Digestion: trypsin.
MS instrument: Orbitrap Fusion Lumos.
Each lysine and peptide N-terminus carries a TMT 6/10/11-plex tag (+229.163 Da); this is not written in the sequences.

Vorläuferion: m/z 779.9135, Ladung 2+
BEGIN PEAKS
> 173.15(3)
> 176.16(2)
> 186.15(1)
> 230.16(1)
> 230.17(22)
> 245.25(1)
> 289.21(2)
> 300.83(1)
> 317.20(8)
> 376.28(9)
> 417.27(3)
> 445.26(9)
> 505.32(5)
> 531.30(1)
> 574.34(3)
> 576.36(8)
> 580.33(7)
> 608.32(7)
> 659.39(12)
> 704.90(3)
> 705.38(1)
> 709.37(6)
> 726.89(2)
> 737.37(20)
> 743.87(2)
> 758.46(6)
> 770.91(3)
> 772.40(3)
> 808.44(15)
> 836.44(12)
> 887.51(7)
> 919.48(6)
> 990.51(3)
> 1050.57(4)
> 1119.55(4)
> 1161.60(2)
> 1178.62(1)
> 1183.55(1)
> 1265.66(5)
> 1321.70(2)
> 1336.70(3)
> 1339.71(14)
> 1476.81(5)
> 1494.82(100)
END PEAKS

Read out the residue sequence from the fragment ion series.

Precursor record: m/z 779.9135 | charge 2+ | neutral mass 1557.812 Da.

Take water plus a proton (19.018) as the start and read the y series from the C-terminus:
y1 376.28: +357.26 = K(+229.16)
y2 505.32: +129.04 = E
y3 576.36: +71.04 = A
Last y ion to MH+: 982.46 = an open gap

b series, N-terminal end first, starting from the mass of a proton (1.007):
b1 317.20: +316.19 = S with the terminal +229.16
b2 445.26: +128.06 = Q
b3 608.32: +163.06 = Y
b4 737.37: +129.05 = E
b5 836.44: +99.07 = V
b? 1183.55: +347.11 = an open gap
Going from the last b ion to the whole peptide (MH+ minus water): 357.26 = K(+229.16)

The complement of y 576.36 lies 147.03 from b 836.44: M(+15.99)

The matched peptide reads SQYEVM[Oxidation]AEK and has a calculated mass of 1557.811 Da.

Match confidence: 99%
What each peak is: y1 376.28; y2 505.32; y3 576.36; b1 317.20; b2 445.26; b3 608.32; b4 737.37; b5 836.44; b8 1183.55; y4-CH4SO 659.39; y4-H2O 705.38; y5-CH4SO 758.46; y6-CH4SO 887.51; y7-CH4SO 1050.57; y8-CH4SO 1178.62; b6-CH4SO 919.48; b7-CH4SO 990.51; b8-CH4SO 1119.55; a1 289.21; a2 417.27; a3 580.33; a4 709.37; a5 808.44; parent-H2O^2+ 770.91; intact tag 230.17